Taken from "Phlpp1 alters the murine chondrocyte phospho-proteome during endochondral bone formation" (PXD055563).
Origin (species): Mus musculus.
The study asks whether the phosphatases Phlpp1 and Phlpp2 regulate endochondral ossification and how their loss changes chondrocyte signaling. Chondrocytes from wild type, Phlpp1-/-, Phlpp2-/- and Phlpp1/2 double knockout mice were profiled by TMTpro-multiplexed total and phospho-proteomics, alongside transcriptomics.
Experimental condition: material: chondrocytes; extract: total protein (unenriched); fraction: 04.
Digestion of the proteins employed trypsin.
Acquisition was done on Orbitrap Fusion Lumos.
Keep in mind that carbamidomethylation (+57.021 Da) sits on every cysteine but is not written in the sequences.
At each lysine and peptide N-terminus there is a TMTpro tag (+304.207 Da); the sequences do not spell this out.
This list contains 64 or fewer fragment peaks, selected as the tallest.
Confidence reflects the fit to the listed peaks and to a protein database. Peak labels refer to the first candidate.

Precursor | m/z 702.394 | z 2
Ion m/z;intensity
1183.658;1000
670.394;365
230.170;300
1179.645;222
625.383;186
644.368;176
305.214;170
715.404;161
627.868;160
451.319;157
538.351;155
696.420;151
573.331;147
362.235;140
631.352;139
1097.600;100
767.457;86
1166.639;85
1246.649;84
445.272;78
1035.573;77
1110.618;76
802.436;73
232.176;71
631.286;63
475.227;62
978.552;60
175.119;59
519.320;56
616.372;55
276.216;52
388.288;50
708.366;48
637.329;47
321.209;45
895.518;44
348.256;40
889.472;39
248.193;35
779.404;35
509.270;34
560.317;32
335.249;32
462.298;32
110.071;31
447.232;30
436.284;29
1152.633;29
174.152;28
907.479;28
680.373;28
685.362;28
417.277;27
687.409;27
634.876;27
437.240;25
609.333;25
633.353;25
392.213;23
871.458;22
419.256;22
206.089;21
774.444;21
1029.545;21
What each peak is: 451.32 = y1 +K, 538.35 = y2 +S, 625.38 = y3 +S, 696.42 = y4 +A, 767.46 = y5 +A, 895.52 = y6 +Q, 362.24 = b1 +G, 509.27 = b2 +M[+15.9949], 637.33 = b3 +Q, 708.37 = b4 +A, 779.40 = b5 +A, 978.55 = y7-CH4SO, 445.27 = b2-CH4SO, 573.33 = b3-CH4SO, 644.37 = b4-CH4SO, 715.40 = b5-CH4SO, 802.44 = b6-CH4SO, 889.47 = b7-CH4SO, 609.33 = a3, 680.37 = a4, 670.39 = precursor-CH4SO++, 305.21 = tag ion
Rank 1: GM[+15.9949]QAASSK, probability 99%
Modified residues: oxidation on M2 | Molecular formula: C46[13C]14H104N12[15N]4O19S | Theoretical neutral mass: 1402.7735 Da | Organism: Mus musculus | Stretches of unproven order: none